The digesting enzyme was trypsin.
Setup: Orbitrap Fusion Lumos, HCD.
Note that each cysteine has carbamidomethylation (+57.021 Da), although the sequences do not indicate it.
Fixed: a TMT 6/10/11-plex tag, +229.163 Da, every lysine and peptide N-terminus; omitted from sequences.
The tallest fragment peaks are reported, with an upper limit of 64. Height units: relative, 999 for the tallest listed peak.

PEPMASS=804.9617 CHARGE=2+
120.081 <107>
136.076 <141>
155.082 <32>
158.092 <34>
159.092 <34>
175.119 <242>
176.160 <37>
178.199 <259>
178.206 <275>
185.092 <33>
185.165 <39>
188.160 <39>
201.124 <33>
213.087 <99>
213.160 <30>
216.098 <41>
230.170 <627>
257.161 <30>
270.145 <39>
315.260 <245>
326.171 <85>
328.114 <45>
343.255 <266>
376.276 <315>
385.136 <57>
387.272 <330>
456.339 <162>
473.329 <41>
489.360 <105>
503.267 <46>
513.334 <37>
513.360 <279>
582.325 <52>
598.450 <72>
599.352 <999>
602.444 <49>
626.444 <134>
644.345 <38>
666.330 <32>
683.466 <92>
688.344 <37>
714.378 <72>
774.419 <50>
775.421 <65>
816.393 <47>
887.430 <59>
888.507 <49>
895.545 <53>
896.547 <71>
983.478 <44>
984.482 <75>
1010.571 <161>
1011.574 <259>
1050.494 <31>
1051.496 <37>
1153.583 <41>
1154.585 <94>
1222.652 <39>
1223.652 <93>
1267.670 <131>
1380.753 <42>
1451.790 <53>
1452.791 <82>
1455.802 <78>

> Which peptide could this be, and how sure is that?
ILGIGPDDPDLVR, probability 0.99

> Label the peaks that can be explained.
155.08 -> internal GP, 158.09 -> y1-17, 175.12 -> y1, 185.09 -> internal PD-28, 185.17 -> internal LV-28, 213.09 -> internal PD, 213.16 -> internal LV, 230.17 -> whole tag, 257.16 -> y2-17, 315.26 -> a1, 326.17 -> internal PDL, 328.11 -> internal PDD, 343.26 -> b1, 385.14 -> internal GPDD, 387.27 -> y3, 456.34 -> b2, 513.36 -> b3, 582.33 -> y5-17, 598.45 -> a4, 599.35 -> y5, 626.44 -> b4, 683.47 -> b5, 714.38 -> y6, 895.55 -> b7, 983.48 -> y9, 1010.57 -> b8, 1153.58 -> y11, 1222.65 -> b10

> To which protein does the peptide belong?
Lanosterol synthase (Lss, Q8BLN5), residues 164 to 176.

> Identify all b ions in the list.
b1, b2, b3, b4, b5, b7, b8 and b10.

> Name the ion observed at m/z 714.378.
m/z 714.378: y6, the last 6 residues (DPDLVR), charge 1+.

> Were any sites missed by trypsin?
Missed cleavages: none.